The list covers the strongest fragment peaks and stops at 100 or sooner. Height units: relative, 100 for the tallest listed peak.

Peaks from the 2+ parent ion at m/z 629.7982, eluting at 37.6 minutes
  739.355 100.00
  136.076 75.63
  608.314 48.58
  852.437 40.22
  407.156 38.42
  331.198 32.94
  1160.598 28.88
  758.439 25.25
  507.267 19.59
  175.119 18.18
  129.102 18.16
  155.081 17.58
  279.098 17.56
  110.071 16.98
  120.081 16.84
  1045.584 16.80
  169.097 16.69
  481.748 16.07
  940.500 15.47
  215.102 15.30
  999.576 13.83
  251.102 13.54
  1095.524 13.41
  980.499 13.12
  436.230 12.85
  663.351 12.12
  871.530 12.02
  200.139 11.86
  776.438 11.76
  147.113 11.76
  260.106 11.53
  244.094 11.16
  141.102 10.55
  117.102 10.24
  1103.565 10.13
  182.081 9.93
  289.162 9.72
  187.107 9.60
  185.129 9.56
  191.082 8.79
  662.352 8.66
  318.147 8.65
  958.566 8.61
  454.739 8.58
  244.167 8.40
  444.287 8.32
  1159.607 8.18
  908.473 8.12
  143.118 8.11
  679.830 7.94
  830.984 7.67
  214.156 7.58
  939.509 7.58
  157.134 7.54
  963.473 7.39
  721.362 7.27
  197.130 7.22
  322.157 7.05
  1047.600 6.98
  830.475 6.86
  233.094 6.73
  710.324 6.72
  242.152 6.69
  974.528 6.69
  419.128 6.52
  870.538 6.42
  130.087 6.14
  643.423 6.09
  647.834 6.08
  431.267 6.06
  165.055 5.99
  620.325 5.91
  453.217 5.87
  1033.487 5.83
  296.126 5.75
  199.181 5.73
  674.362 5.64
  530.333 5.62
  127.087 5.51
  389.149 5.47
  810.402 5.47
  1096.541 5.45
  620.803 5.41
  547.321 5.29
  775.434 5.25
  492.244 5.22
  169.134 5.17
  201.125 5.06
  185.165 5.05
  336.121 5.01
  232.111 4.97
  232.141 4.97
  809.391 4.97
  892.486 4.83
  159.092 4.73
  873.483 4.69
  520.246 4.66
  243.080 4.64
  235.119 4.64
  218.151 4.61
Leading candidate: YDQIMTAFGGR - 99%
Monoisotopic mass: 1257.5812 Da
Error: +0.5 ppm
Explained intensity: 42%
Backbone bonds with an ion: 10 of 10
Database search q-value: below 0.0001
Measured neutral mass: 1257.582 Da
Order taken from the database: none
Peak assignments:
| m/z | ion |
|---|---|
| 120.081 | imm F |
| 136.076 | imm Y |
| 175.119 | y1 |
| 214.156 | int(QI-CO) |
| 232.141 | y2 |
| 233.094 | int(MT) |
| 242.152 | int(QI) |
| 244.094 | int(DQ) |
| 251.102 | a2 |
| 279.098 | b2 |
| 289.162 | y3 |
| 389.149 | b3-H2O |
| 407.156 | b3 |
| 436.230 | y4 |
| 481.748 | y9-H2O^2 |
| 507.267 | y5 |
| 608.314 | y6 |
| 739.355 | y7 |
| 852.437 | y8 |
| 963.473 | y9-NH3 |
| 980.499 | y9 |
| 1095.524 | y10 |
Probably co-isolated: VDSSIDLVNVAK (2+, m/z 630.35): y1 147.113, b2 215.102, y2 218.151, y5 530.333, y7 758.439, y8 871.530, y10 1045.584

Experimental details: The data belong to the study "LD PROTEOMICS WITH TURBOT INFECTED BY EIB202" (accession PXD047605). The sample derives from Scophthalmus maximus. Turbot were injected intraperitoneally with PBS, live Edwardsiella piscicida EIB202, or inactivated EIB202 to test how immune stimulation changes the liver lipid droplet proteome. Liver lipid droplets were isolated 48 hours after injection and analysed by label-free quantitative proteomics. The sample: material: liver lipid droplets; time: 48 hours post-injection; treatment: PBS injection (control). Proteins were digested with trypsin. Measured on Q Exactive HF (HCD).